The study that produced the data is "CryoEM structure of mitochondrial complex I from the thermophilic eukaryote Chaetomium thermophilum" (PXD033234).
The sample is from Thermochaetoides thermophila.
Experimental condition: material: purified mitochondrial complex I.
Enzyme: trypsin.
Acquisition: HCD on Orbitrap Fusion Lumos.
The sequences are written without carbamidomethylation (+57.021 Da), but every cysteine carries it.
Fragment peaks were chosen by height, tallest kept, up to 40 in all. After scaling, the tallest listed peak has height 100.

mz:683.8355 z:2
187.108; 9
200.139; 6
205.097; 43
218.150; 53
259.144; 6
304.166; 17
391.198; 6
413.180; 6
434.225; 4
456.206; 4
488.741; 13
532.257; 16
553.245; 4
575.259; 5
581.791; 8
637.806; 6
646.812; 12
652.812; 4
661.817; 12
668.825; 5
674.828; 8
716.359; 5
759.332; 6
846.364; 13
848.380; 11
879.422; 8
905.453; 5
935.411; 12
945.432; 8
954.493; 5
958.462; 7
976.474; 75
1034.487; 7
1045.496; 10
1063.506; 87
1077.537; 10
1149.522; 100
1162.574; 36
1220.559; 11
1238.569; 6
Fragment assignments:
218.150: y(2) +AK
456.206: y(4) +TD(na)
716.359: y(6) +FI
879.422: y(7) +Y
976.474: y(8) +P
488.741: y(8)²⁺
1063.506: y(9) +S
532.257: y(9)²⁺
1162.574: y(10) +V
581.791: y(10)²⁺
205.097: b(2) +GF
304.166: b(3) +V
391.198: b(4) +S
1149.522: b(10)
1220.559: b(11) +A
200.139: y(2)-H2O
958.462: y(8)-H2O
1045.496: y(9)-H2O
646.812: y(11)-NH3²⁺
674.828: parent-H2O²⁺
187.108: int. VS
759.332: int. PYFITD(na)
Peptide call: GFVSPYFITDAK plus a sodium ion in place of a proton (+21.982 Da), site not determined (confidence 0.90)
Protein match: Mitochondrial heat shock protein 60-like protein (CTHT_0006080, G0RYB3) | Residues: 224-235